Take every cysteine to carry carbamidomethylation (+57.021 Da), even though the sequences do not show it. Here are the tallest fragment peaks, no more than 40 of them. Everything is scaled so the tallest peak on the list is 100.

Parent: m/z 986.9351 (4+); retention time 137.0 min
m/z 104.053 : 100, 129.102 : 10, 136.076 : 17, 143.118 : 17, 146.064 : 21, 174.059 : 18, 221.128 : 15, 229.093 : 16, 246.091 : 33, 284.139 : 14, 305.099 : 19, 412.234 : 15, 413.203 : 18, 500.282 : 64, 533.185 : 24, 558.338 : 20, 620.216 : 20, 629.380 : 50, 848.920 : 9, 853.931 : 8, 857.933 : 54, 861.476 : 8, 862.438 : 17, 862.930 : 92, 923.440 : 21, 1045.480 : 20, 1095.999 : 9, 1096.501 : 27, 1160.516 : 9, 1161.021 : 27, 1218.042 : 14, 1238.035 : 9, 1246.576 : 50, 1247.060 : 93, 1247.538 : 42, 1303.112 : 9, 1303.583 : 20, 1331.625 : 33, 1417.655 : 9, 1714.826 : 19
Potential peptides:
  (ac)-MMNNSGYSDAGLGLGDETDEMPSTEKDLAEDAPWKK	high
PTMs: acetylation on the N-terminus
Formula: C165H254N42O64S3
Monoisotopic mass: 3943.7074 Da
Precursor mass error: +1.0 ppm
Intensity explained: 56%
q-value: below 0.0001
Neutral mass: 3943.711 Da
Fragment annotation:
104.053 M immonium
129.102 y1-H2O+
136.076 Y immonium
146.064 a1+
174.059 b1+
229.093 internal-NN
246.091 internal-MN
284.139 internal-PW
305.099 b2+
412.234 internal-PWK
533.185 b4+
558.338 y4+
620.216 b5+
629.380 y5+
848.920 y15-H2O++
857.933 y15++
923.440 y16++
1045.480 y18++
1095.999 y19++
1160.516 y20++
1218.042 y21++
1238.035 y22-NH3++
1246.576 y22++
1303.112 y23++
1331.625 y24++

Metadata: The sample comes from Homo sapiens. Sample conditions: strain: U2OS; material: cells. Protein digestion was performed with trypsin. Instrument: Q Exactive.